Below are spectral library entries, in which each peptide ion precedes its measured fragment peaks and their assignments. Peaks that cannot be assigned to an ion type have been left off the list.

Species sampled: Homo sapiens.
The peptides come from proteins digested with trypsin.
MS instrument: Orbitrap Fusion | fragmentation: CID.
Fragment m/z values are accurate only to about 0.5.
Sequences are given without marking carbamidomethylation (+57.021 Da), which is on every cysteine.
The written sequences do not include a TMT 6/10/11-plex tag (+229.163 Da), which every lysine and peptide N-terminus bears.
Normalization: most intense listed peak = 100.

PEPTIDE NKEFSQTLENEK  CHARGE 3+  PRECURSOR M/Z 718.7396
376.3 27 y1
415.9 27 b3²⁺
489.4 23 b4²⁺
505.2 17 y2
533.0 18 b5²⁺
597.0 32 b6²⁺
619.3 38 y3
647.4 87 b7²⁺
701.5 36 b2
703.8 100 b8²⁺
712.9 51 precursor-H2O³⁺
731.4 21 y4-NH3
748.5 48 y4
749.4 24 y4 iso1
768.3 49 b9²⁺
825.7 16 b10²⁺
861.5 25 y5
862.5 13 y5 iso1
890.0 40 b11²⁺
962.6 26 y6
963.6 20 y6 iso1
Estimated confidence: very high